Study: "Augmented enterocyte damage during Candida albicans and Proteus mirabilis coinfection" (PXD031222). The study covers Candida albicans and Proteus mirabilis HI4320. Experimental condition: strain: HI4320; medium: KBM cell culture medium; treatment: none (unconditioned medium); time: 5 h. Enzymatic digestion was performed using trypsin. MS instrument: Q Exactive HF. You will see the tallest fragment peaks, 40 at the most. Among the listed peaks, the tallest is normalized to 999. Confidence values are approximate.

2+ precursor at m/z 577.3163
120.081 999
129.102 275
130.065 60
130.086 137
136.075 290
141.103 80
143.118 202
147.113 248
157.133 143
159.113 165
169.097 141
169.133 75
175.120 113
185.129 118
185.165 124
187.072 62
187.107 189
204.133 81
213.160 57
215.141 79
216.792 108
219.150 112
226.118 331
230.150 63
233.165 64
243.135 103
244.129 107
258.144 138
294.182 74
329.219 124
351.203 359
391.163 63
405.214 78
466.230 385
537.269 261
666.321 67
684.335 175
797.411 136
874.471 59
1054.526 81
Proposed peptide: VSGILFAN[Deamidated]GFK
Confidence in the match: 99%
Molecular formula: C55H84N12O15
Precursor error: +0.1 ppm
Bond coverage: 8 of 10
Source protein: Phage protein (PMI3477, B4F2P4)
Species: Proteus mirabilis
Neutral mass: 1152.618 Da
Assignments: immonium F = 120.08; y1-H2O = 129.10; y1-NH3 = 130.09; y1 = 147.11; a2 = 159.11; b2-H2O = 169.10; int. AN[Deamidated] = 187.07; b2 = 187.11; b3-H2O = 226.12; b3 = 244.13; int. SGI = 258.14; y2 = 294.18; y3 = 351.20; int. FAN[Deamidated]G = 391.16; y4 = 466.23; y5 = 537.27; y6 = 684.34